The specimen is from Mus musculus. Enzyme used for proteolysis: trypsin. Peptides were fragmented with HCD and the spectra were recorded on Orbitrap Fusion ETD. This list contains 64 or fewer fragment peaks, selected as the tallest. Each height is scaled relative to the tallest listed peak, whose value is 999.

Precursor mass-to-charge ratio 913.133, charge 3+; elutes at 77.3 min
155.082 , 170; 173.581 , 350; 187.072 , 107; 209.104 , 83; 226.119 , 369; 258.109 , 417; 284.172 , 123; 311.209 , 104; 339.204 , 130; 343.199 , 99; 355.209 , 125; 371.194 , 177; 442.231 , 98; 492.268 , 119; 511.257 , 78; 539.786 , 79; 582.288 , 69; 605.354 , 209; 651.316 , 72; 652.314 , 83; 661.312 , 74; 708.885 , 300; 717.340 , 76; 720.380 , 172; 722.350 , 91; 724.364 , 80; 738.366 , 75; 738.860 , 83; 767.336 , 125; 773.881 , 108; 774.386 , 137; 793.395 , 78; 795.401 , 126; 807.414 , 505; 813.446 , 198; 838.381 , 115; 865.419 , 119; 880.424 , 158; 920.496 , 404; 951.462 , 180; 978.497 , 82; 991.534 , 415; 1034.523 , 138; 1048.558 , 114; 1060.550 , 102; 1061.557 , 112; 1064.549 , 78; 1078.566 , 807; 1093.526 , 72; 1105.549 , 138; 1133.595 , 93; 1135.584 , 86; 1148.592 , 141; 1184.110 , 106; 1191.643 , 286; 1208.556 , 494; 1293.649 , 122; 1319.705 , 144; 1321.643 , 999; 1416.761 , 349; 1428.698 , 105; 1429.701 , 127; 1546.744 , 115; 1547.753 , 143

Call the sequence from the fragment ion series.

The neutral mass is 2736.377 Da for the 3+ precursor at m/z 913.133.

Start at 19.018 (water plus a proton) and follow the y series from the C-terminus:
y2 284.172: +265.154 = possibly H + K (order not shown)
y3 355.209: +71.037 = A
y4 492.268: +137.059 = H
y5 605.354: +113.086 = L/I
y6 720.380: +115.026 = D
y7 807.414: +87.034 = S
y8 920.496: +113.082 = L/I
y9 991.534: +71.038 = A
y10 1078.566: +87.032 = S
y11 1191.643: +113.077 = L/I
y? 1319.705: +128.062 = possibly Q, or A + G (order not shown)
y? 1416.761: +97.056 = P
Beyond the last y ion, up to the whole peptide (MH+): 1320.62 = an unresolved gap

Take a proton (1.007) as the start and read the b series from the N-terminus:
b? 187.072: +186.065 = possibly W, or A + D, or E + G (order not shown)
b? 258.109: +71.037 = A
b? 371.194: +113.085 = L/I
b? 442.231: +71.037 = A
b? 865.419: +423.188 = an unresolved gap
b? 978.497: +113.078 = L/I
b? 1093.526: +115.029 = D
b? 1208.556: +115.030 = D
b? 1321.643: +113.087 = L/I
b? 1546.744: +225.101 = possibly P + Q (order not shown)

So far the sequence reads [186.065 Da]ALA[423.188 Da]LDDLP[128.062 Da]LSALSDLHA[265.154 Da], with masses in place of the unread parts. L is written for L/I.

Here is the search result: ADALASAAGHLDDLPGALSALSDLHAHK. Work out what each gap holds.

The gap of 186.065 is AD, calculated 186.064.
The gap of 423.188 is SAAGH, calculated 423.187.
The gap of 128.062 is GA, calculated 128.059.
The gap of 265.154 is HK, calculated 265.154.
Whole peptide: calculated 2736.383 Da, measured 2736.377.

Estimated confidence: 0.99
Ion assignments: b14 at 1321.643, y10 at 1078.566, y7 at 807.414, b13 at 1208.556, b3 at 258.109, y9 at 991.534, y8 at 920.496, int(PGA) at 226.119, y14 at 1416.761, y14^2 at 708.885, y11 at 1191.643, y5 at 605.354, b4 at 371.194, y6 at 720.380, int(PG) at 155.082, y13 at 1319.705, b17 13C at 1547.753, y23^2 at 1148.592, b17^2 13C at 774.386, int(LPGA) at 339.204, y3 at 355.209, y2 at 284.172, a14 at 1293.649, y4 at 492.268, b10 at 865.419, b17 at 1546.744, y10-H2O 13C at 1061.557, b17^2 at 773.881, b2 at 187.072, y24^2 at 1184.110, y10-H2O at 1060.550, a4 at 343.199, b5 at 442.231, b14-H2O^2 at 652.314, int(HA) at 209.104, b11 at 978.497, y10^2 at 539.786, b6-H2O at 511.257, b16^2 at 738.366, b12 at 1093.526, b7-H2O at 582.288